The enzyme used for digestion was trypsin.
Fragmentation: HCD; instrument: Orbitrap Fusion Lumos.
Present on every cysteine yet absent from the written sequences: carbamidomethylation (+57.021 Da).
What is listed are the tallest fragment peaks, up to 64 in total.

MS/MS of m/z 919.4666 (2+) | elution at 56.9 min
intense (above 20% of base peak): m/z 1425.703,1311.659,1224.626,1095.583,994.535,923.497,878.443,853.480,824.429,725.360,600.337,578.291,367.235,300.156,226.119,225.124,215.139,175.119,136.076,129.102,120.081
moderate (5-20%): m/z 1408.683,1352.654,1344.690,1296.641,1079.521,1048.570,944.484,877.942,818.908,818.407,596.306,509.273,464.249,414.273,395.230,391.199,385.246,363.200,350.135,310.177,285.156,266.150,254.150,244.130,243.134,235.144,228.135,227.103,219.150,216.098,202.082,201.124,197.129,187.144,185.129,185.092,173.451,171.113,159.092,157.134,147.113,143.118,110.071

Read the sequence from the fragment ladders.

For precursor m/z 919.4666 and charge 2+: neutral mass 1836.919 Da.

In the y series, reading runs from the C-terminus and begins at water plus a proton (19.018):
y1 175.119: +156.101 = R
y3 363.200: +188.081 = a gap consistent with G + M, or S + T
y4 464.249: +101.049 = T
y5 578.291: +114.042 = N
y6 725.360: +147.069 = F
y7 824.429: +99.069 = V
y8 923.497: +99.068 = V
y9 994.535: +71.038 = A
y10 1095.583: +101.048 = T
y11 1224.626: +129.043 = E
y12 1311.659: +87.033 = S
y13 1425.703: +114.044 = N
Spacing between the final y ion and MH+: 412.22 = a stretch that the mass alone does not identify

b series, N-terminal end first, starting from the mass of a proton (1.007):
b2 243.134: +242.127 = a gap consistent with E + L/I, or K + N
b3 300.156: +57.022 = G

The complement of y 1425.703 lies 113.07 from b 300.156: L/I

The steps fix [gap 242.127]GLNSETAVVFNT[gap 188.081]R, where a mass stands for residues that they leave open. L stands for leucine or isoleucine, which have the same mass.

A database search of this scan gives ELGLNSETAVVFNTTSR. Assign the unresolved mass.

- EL: calculated 242.127, observed 242.127
- TS: calculated 188.080, observed 188.081
Calculated mass 1836.922 Da; observed 1836.919 Da.

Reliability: 0.99
Fragment annotation: 120.081 (Imm-F), 143.118 (internal-LG-CO), 171.113 (internal-LG), 175.119 (y1), 202.082 (internal-NS), 215.139 (a2), 216.098 (internal-NT), 225.124 (b2-H2O), 228.135 (internal-LN), 243.134 (b2), 285.156 (internal-GLN), 300.156 (b3), 363.200 (y3), 395.230 (b4-H2O), 464.249 (y4), 509.273 (b5-H2O), 578.291 (y5), 596.306 (b6-H2O), 725.360 (y6), 824.429 (y7), 923.497 (y8), 994.535 (y9), 1095.583 (y10), 1224.626 (y11), 1311.659 (y12), 1408.683 (y13-NH3), 1425.703 (y13)